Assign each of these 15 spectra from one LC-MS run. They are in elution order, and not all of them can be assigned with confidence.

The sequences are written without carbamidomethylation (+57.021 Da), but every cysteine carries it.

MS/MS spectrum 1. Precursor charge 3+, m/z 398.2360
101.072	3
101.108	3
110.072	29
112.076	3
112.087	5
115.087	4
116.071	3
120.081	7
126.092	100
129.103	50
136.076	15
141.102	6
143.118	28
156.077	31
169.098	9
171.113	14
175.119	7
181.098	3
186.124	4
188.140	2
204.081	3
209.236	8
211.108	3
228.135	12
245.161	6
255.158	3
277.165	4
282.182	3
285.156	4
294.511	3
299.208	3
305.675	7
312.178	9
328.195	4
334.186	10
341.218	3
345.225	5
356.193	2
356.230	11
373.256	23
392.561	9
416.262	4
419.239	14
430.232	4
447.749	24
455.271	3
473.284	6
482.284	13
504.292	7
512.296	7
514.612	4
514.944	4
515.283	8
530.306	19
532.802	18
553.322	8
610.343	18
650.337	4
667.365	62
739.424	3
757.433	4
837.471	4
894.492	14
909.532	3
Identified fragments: 482.284 = y4; 553.322 = y5; 277.165 = y5++; 504.292 = y9++; 532.802 = y10++; 186.124 = b2; 171.113 = y2-H2O; 169.098 = b2-NH3; 312.178 = b6-NH3++; 101.108 = a1; 392.561 = parent-NH3+++; 101.072 = immonium Q; 110.072 = immonium H; 112.087 = immonium R-NH3
Match: KGVNIQARHAV
Estimated confidence: 0.85
Not ruled out: other - 0.15
Modifications: none; Theoretical neutral mass: 1191.6836 Da; Matched intensity: 19%

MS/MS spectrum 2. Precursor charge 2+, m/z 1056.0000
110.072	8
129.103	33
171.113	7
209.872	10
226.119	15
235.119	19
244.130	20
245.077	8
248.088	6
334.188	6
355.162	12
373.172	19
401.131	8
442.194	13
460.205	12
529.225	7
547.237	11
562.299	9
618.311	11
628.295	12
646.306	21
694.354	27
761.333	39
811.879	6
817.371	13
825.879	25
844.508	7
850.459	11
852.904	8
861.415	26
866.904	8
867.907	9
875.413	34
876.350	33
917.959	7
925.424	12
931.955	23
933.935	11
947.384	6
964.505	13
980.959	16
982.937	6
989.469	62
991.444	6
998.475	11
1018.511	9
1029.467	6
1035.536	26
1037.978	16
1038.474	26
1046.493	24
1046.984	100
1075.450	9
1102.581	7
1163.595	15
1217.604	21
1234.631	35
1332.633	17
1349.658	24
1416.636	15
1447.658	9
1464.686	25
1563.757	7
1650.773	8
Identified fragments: 248.088 = y2; 694.354 = y6; 850.459 = y7; 964.505 = y8; 1035.536 = y9; 1163.595 = y10; 1234.631 = y11; 1349.658 = y12; 1464.686 = y13; 1563.757 = y14; 933.935 = y17++; 991.444 = y18++; 244.130 = b2; 373.172 = b3; 460.205 = b4; 547.237 = b5; 646.306 = b6; 761.333 = b7; 1075.450 = b10; 1416.636 = b13; 825.879 = b15++; 875.413 = b16++; 931.955 = b17++; 989.469 = b18++; 1018.511 = y9-NH3; 1217.604 = y11-NH3; 1332.633 = y12-NH3; 1447.658 = y13-NH3; 925.424 = y17-NH3++; 982.937 = y18-NH3++; 226.119 = b2-H2O; 355.162 = b3-H2O; 442.194 = b4-H2O; 529.225 = b5-H2O; 628.295 = b6-H2O; 817.371 = b15-NH3++; 866.904 = b16-NH3++; 980.959 = b18-NH3++; 618.311 = a6; 1046.493 = parent-H2O++; 1046.984 = parent-NH3++; 235.119 = int PH; 245.077 = int DE; 334.188 = int PHV; 562.299 = int PHVLD; 110.072 = immonium H
Match: KDESSVDDAQANRPHVLDN as its M+1 isotope
Estimated confidence: 0.99
Modifications: none; Theoretical neutral mass: 2108.9723 Da; Matched intensity: 78%

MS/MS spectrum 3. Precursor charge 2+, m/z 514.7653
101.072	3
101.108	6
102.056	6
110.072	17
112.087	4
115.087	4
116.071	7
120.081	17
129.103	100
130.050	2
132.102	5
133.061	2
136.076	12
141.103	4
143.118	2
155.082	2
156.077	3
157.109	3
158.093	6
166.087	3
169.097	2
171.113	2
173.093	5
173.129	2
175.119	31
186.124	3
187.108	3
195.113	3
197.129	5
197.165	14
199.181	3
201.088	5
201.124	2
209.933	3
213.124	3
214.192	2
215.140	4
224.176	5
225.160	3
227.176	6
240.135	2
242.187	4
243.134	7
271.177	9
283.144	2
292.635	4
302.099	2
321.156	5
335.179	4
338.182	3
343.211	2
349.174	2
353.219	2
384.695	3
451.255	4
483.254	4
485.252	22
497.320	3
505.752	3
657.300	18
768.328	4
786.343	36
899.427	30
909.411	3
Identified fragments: 175.119 = y1; 338.182 = y2; 485.252 = y3; 657.300 = y5; 786.343 = y6; 899.427 = y7; 242.187 = b2; 157.109 = y1-H2O; 158.093 = y1-NH3; 321.156 = y2-NH3; 768.328 = y6-H2O; 224.176 = b2-H2O; 225.160 = b2-NH3; 353.219 = b3-H2O; 101.108 = a1; 214.192 = a2; 505.752 = parent-NH3++; 215.140 = int LE-CO; 243.134 = int LE; 302.099 = int EGD; 102.056 = immonium E; 112.087 = immonium R-NH3; 120.081 = immonium F; 136.076 = immonium Y
Match: KLEGDFYR as its M+1 isotope
Estimated confidence: 0.99
Modifications: none; Theoretical neutral mass: 1026.5134 Da; Matched intensity: 48%

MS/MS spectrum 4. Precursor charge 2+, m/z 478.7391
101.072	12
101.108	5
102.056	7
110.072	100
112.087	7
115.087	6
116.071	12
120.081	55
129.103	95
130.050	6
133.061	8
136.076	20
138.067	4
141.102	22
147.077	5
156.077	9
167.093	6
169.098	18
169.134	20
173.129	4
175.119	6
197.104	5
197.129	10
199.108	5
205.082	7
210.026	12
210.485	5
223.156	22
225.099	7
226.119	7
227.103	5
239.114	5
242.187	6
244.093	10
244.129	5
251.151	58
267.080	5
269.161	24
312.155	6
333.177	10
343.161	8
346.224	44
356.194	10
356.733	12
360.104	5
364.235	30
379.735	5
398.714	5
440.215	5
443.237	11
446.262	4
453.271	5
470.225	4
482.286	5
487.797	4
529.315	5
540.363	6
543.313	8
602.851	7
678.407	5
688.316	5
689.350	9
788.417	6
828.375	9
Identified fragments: 269.161 = y2; 356.194 = y3; 828.375 = y7; 244.129 = b2; 688.316 = b6; 251.151 = y2-H2O; 226.119 = b2-H2O; 227.103 = b2-NH3; 101.108 = a1; 470.225 = parent-NH3++; 360.104 = int DDE; 102.056 = immonium E; 110.072 = immonium H
Match: KDDELSHL
Estimated confidence: 0.70
Not ruled out: other - 0.30

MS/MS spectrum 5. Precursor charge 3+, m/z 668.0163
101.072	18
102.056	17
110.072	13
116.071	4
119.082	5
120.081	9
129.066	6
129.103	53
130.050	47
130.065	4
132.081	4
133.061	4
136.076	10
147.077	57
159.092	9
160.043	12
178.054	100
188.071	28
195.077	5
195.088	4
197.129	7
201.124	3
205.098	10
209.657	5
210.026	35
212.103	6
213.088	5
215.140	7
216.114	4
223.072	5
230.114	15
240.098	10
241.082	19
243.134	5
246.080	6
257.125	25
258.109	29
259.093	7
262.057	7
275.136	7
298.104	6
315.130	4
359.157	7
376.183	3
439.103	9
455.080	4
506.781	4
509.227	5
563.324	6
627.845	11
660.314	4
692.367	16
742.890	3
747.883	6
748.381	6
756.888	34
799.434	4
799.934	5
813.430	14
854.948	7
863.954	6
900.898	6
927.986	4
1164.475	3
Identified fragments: 147.077 = y1; 275.136 = y2; 376.183 = y3; 506.781 = b8++; 563.324 = b9++; 627.845 = b10++; 692.367 = b11++; 756.888 = b12++; 813.430 = b13++; 863.954 = b14++; 927.986 = b15++; 129.066 = y1-H2O; 130.050 = y1-NH3; 257.125 = y2-H2O; 258.109 = y2-NH3; 359.157 = y3-NH3; 747.883 = b12-H2O++; 748.381 = b12-NH3++; 854.948 = b14-H2O++; 101.072 = immonium Q; 102.056 = immonium E
Match: KVKREQQDLEEELTQQ as its M+1 isotope
Estimated confidence: 0.99
Modifications: none; Theoretical neutral mass: 2000.0174 Da; Matched intensity: 41%

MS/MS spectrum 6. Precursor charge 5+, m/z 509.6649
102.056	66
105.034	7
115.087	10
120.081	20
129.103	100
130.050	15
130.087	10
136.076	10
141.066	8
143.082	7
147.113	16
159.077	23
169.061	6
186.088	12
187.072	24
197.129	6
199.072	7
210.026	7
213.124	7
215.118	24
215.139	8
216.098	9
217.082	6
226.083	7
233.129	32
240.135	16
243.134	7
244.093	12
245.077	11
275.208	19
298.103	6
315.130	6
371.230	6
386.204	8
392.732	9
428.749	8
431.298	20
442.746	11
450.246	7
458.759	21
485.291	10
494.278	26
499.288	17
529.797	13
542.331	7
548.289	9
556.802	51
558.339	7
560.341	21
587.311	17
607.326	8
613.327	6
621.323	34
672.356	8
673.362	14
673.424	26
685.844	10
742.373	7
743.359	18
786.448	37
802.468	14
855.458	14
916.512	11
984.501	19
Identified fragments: 147.113 = y1; 275.208 = y2; 431.298 = y4; 560.341 = y5; 673.424 = y6; 802.468 = y7; 916.512 = y8; 458.759 = y8++; 494.278 = y9++; 529.797 = y10++; 587.311 = y11++; 371.230 = b3; 386.204 = b6++; 442.746 = b7++; 499.288 = b8++; 556.802 = b9++; 621.323 = b10++; 685.844 = b11++; 743.359 = b12++; 129.103 = y1-H2O; 130.087 = y1-NH3; 542.331 = y5-H2O; 392.732 = y7-H2O++; 450.246 = y8-NH3++; 240.135 = b2-H2O; 548.289 = b9-NH3++; 115.087 = int AA-CO; 143.082 = int AA; 159.077 = int DA-CO; 186.088 = int AN; 187.072 = int DA; 215.139 = int EL-CO; 216.098 = int NE-CO; 217.082 = int ED-CO; 226.083 = int NE-H2O; 243.134 = int EL; 244.093 = int NE; 245.077 = int ED; 315.130 = int ANE; 102.056 = immonium E
Match: KELEDRLLDEEDAANELEGVKK as its M+1 isotope
Estimated confidence: 0.99
Modifications: none; Theoretical neutral mass: 2542.2762 Da; Matched intensity: 71%

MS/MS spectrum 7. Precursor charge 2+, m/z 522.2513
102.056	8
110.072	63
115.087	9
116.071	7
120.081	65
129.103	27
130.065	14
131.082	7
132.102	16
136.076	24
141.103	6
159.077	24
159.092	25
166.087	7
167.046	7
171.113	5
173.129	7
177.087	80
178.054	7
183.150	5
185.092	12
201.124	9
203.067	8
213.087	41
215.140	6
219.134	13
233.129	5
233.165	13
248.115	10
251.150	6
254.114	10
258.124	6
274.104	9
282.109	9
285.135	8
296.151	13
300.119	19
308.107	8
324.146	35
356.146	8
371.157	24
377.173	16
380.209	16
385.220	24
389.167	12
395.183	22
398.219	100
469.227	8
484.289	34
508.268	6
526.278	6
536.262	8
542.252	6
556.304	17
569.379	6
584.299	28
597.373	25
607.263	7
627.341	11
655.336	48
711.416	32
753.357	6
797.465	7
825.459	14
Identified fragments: 177.087 = y2; 389.167 = y4; 398.219 = b3; 584.299 = b4; 655.336 = b5; 159.077 = y2-H2O; 274.104 = y3-H2O; 371.157 = y4-H2O; 380.209 = b3-H2O; 233.165 = a2; 556.304 = a4; 627.341 = a5; 185.092 = int PD-CO; 203.067 = int DS; 213.087 = int PD; 251.150 = int IH; 258.124 = int WA; 282.109 = int PDS-H2O; 296.151 = int HW-CO; 300.119 = int PDS; 324.146 = int HW; 395.183 = int HWA; 508.268 = int IHWA; 110.072 = immonium H; 120.081 = immonium F; 159.092 = immonium W
Match: FIHWAPDSA
Estimated confidence: 0.99
Modifications: none; Theoretical neutral mass: 1042.4872 Da; Matched intensity: 62%

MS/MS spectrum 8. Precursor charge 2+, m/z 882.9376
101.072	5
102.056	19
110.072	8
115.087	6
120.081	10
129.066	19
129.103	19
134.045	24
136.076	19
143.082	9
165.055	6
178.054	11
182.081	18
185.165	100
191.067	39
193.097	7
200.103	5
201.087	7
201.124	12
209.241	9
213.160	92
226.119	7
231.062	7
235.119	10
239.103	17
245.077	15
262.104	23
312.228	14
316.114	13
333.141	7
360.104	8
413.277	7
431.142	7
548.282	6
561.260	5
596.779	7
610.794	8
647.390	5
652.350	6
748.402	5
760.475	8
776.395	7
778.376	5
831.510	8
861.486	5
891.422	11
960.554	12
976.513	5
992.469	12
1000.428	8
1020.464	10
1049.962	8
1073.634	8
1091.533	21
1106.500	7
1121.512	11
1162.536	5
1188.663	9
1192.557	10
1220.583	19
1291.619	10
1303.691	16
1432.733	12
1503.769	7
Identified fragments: 134.045 = y1; 191.067 = y2; 262.104 = y3; 333.141 = y4; 213.160 = b2; 312.228 = b3; 413.277 = b4; 647.390 = b6; 760.475 = b7; 831.510 = b8; 960.554 = b9; 1073.634 = b10; 1188.663 = b11; 1303.691 = b12; 652.350 = b12++; 1432.733 = b13; 1503.769 = b14; 185.165 = a2; 101.072 = int AG-CO; 115.087 = int AA-CO; 129.066 = int AG; 143.082 = int AA; 200.103 = int AAG; 201.087 = int AE; 201.124 = int VT; 231.062 = int DD; 235.119 = int PH; 245.077 = int DE; 316.114 = int DEA; 360.104 = int DDE; 431.142 = int DDEA; 548.282 = int PHLAE; 102.056 = immonium E; 110.072 = immonium H
Match: VIVTPHLAELDDEAAGD
Estimated confidence: 0.99
Modifications: none; Theoretical neutral mass: 1763.8578 Da; Matched intensity: 65%

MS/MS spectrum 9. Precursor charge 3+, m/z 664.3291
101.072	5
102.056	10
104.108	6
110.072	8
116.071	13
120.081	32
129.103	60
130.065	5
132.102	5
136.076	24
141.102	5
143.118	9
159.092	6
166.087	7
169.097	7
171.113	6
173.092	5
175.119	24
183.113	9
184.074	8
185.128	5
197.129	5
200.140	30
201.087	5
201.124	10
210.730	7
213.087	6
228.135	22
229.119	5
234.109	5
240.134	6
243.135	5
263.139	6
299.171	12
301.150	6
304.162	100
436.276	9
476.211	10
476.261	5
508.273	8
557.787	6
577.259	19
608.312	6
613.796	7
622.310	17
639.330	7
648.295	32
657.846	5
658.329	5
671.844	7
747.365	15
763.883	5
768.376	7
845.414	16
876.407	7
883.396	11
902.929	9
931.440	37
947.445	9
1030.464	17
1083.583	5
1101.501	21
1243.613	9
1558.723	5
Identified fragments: 175.119 = y1; 304.162 = y2; 476.211 = y4; 577.259 = y5; 648.295 = y6; 747.365 = y7; 876.407 = y8; 947.445 = y9; 763.883 = y13++; 845.414 = y14++; 902.929 = y15++; 931.440 = y16++; 301.150 = b3; 557.787 = b9++; 1243.613 = b10; 622.310 = b10++; 671.844 = b11++; 169.097 = b2-NH3; 613.796 = b10-NH3++; 143.118 = int VA-CO; 171.113 = int VA; 173.092 = int AT; 185.128 = int LA; 201.087 = int AE; 201.124 = int EV-CO; 229.119 = int EV; 102.056 = immonium E; 120.081 = immonium F; 136.076 = immonium Y
Match: KGDYFRYLAEVATGDER as its M+1 isotope
Estimated confidence: 0.99
Modifications: none; Theoretical neutral mass: 1988.9592 Da; Matched intensity: 56%

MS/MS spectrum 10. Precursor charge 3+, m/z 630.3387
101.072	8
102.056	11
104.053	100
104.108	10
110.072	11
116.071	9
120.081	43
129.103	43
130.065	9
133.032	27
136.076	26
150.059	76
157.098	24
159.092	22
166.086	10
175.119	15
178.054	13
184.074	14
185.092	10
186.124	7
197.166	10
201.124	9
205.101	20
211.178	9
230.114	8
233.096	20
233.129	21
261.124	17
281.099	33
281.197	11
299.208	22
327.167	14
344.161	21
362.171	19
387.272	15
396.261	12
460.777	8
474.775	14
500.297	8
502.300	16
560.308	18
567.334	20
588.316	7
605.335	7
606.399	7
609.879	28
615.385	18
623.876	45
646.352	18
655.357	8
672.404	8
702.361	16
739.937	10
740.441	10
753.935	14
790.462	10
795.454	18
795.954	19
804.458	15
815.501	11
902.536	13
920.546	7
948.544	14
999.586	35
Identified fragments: 150.059 = y1; 281.099 = y2; 186.124 = b2; 299.208 = b3; 396.261 = b4; 606.399 = b6; 567.334 = b10++; 623.876 = b11++; 672.404 = b12++; 753.935 = b13++; 804.458 = b14++; 281.197 = b3-H2O; 795.454 = b14-H2O++; 344.161 = int PYT-H2O; 362.171 = int PYT; 101.072 = immonium Q; 104.053 = immonium M; 136.076 = immonium Y; 159.092 = immonium W; 795.954 = b14-H2O++ 13C
Match: KGLPPLWGRQIPYTMM as its M+1 isotope
Estimated confidence: 0.99
Modifications: none; Theoretical neutral mass: 1886.9899 Da; Matched intensity: 43%

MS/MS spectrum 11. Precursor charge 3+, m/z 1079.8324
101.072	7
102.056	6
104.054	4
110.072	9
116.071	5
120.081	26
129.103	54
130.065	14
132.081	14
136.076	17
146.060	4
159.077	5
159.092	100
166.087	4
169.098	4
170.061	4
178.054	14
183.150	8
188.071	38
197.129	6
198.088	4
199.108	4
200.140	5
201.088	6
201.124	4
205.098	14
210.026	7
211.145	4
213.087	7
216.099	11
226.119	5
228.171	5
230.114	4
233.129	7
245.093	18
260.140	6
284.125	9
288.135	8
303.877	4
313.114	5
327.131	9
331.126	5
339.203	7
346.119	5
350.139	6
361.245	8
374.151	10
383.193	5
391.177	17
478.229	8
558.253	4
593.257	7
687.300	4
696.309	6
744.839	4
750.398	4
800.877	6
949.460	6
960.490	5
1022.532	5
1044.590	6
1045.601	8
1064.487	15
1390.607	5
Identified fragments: 205.098 = y1; 391.177 = y2; 200.140 = b2; 478.229 = b4; 593.257 = b5; 949.460 = b8; 1064.487 = b9; 1390.607 = b12; 800.877 = b14++; 687.300 = b12-NH3++; 313.114 = int DNT-H2O; 327.131 = int PDN; 331.126 = int DNT; 339.203 = int PIQ; 346.119 = int NCA; 101.072 = immonium Q; 136.076 = immonium Y; 159.092 = immonium W
Match: KAYDDKLDDPDNPIQNCAITNIDNTWW as its M+2 isotope
Estimated confidence: 0.90
Modifications: only the fixed ones; Theoretical neutral mass: 3234.4564 Da; Matched intensity: 37%

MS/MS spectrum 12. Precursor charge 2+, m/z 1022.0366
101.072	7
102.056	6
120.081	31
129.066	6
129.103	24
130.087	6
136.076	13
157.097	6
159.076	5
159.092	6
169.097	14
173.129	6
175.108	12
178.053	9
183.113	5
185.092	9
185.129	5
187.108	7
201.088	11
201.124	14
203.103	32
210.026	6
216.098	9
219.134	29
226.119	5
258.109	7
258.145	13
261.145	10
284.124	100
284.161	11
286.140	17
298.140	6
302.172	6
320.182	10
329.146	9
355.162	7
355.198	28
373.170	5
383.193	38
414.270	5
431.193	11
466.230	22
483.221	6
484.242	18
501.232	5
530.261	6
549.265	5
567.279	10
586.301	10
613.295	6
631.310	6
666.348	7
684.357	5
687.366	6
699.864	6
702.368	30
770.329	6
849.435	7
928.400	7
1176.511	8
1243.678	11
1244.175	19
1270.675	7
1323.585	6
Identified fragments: 261.145 = y2; 702.368 = y7; 414.270 = b4; 586.301 = b12++; 1270.675 = b13; 699.864 = b15++; 684.357 = y7-H2O; 102.056 = immonium E
Match: KSVVAADSLANDVAGAEALLE
Estimated confidence: 0.90
Modifications: none; Theoretical neutral mass: 2042.0532 Da; Matched intensity: 10%

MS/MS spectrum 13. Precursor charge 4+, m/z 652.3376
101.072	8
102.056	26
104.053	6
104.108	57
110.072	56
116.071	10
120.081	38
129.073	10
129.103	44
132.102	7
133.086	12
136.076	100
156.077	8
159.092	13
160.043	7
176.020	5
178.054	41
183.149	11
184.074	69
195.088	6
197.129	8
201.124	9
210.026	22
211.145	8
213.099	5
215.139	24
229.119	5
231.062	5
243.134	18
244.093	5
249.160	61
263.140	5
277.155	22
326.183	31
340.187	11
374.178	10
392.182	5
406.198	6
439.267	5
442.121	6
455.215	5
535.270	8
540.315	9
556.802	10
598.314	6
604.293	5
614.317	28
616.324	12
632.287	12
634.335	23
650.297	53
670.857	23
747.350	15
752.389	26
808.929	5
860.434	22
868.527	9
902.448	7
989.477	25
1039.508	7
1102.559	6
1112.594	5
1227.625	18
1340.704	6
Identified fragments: 132.102 = y1; 326.183 = y3; 439.267 = y4; 540.315 = y5; 868.527 = y8; 1112.594 = y10; 556.802 = y10++; 1227.625 = y11; 614.317 = y11++; 1340.704 = y12; 670.857 = y12++; 752.389 = y13++; 808.929 = y14++; 535.270 = b4; 650.297 = b5; 747.350 = b6; 374.178 = b6++; 860.434 = b7; 989.477 = b8; 1102.559 = b9; 632.287 = b5-H2O; 183.149 = int PL-CO; 195.088 = int HG; 197.129 = int LT-H2O; 201.124 = int ID-CO; 211.145 = int PL; 215.139 = int LT; 229.119 = int ID; 231.062 = int DD; 243.134 = int LE; 244.093 = int QD; 249.160 = int IY-CO; 277.155 = int IY; 340.187 = int PLE; 392.182 = int YID; 406.198 = int EIY; 455.215 = int DPLE; 101.072 = immonium Q; 102.056 = immonium E; 104.053 = immonium M; 110.072 = immonium H; 120.081 = immonium F; 136.076 = immonium Y
Match: KFMQDPLEIYIDDESKLTLHGL as its M+1 isotope
Estimated confidence: 0.99
Modifications: none; Theoretical neutral mass: 2604.3145 Da; Matched intensity: 68%

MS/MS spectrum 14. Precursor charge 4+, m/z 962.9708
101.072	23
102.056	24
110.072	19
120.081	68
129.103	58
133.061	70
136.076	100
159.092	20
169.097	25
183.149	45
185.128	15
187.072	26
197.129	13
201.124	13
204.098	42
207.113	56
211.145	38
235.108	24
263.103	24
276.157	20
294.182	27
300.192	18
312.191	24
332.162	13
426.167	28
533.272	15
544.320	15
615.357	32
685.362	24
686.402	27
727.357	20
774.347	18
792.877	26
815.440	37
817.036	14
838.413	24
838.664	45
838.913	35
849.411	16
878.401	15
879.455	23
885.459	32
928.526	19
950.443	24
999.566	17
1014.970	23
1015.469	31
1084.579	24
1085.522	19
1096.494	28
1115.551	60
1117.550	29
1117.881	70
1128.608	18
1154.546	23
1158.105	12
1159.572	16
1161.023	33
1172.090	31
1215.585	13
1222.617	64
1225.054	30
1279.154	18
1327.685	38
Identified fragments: 133.061 = y1; 204.098 = y2; 544.320 = y5; 615.357 = y6; 686.402 = y7; 815.440 = y8; 928.526 = y9; 999.566 = y10; 1128.608 = y11; 685.362 = b6; 727.357 = b12++; 792.877 = b13++; 849.411 = b14++; 950.443 = b16++; 1014.970 = b17++; 1096.494 = b18++; 1161.023 = b19++; 774.347 = b19+++; 1225.054 = b20++; 817.036 = b20+++; 1215.585 = b32+++; 187.072 = y2-NH3; 185.128 = int AL; 201.124 = int IS; 235.108 = int DF-CO; 263.103 = int DF; 101.072 = immonium Q; 102.056 = immonium E; 110.072 = immonium H; 120.081 = immonium F; 136.076 = immonium Y; 1015.469 = b17++ 13C
Match: KARVDDFPQCVHMISDEYEQLSAEALEAARIAAN as its M+1 isotope
Estimated confidence: 0.99
Modifications: only the fixed ones; Theoretical neutral mass: 3846.8305 Da; Matched intensity: 48%

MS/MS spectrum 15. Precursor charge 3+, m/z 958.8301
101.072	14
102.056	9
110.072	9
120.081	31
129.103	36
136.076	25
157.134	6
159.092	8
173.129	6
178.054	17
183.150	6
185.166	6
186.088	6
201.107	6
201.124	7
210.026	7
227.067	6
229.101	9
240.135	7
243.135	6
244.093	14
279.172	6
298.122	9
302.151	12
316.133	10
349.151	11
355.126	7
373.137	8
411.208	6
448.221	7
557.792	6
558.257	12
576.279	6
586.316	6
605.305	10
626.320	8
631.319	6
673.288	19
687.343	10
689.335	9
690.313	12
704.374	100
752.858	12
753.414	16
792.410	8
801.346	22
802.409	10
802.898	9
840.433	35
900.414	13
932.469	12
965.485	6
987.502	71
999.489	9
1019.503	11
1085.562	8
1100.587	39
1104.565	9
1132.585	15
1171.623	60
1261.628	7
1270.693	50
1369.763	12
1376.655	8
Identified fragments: 840.433 = y8; 987.502 = y9; 1100.587 = y10; 1171.623 = y11; 586.316 = y11++; 1270.693 = y12; 1369.763 = y13; 1085.562 = y20++; 605.305 = b5; 704.374 = b6; 932.469 = b8; 1019.503 = b9; 1132.585 = b10; 1261.628 = b11; 631.319 = b11++; 1376.655 = b12; 752.858 = b13++; 240.135 = b2-NH3; 120.081 = b2-H2O++; 687.343 = b6-NH3; 557.792 = b10-H2O++; 173.129 = int SI-CO; 186.088 = int QG; 201.107 = int PM-CO; 201.124 = int SI; 229.101 = int PM; 243.135 = int IE; 244.093 = int DQ; 298.122 = int PMS-H2O; 316.133 = int PMS; 349.151 = int GQY; 355.126 = int EDQ-H2O; 373.137 = int EDQ; 448.221 = int GQYV; 558.257 = int PMSIE; 673.288 = int PMSIED; 101.072 = immonium Q; 102.056 = immonium E; 110.072 = immonium H; 136.076 = immonium Y
Match: KQGQYVPMSIEDQVVAIFSGVRGHLD as its M+1 isotope
Estimated confidence: 0.99
Modifications: none; Theoretical neutral mass: 2872.4542 Da; Matched intensity: 74%

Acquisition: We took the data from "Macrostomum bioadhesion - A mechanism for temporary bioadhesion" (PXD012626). The biological source of the sample is Macrostomum lignano. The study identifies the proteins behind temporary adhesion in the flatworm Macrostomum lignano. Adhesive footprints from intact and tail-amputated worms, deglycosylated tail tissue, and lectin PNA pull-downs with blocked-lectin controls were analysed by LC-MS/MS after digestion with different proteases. Recorded for this sample: strain: DV1; material: tail tissue; extract: deglycosylated. The protein sample was treated with Lys-N for digestion. Data were collected with HCD fragmentation on Q Exactive.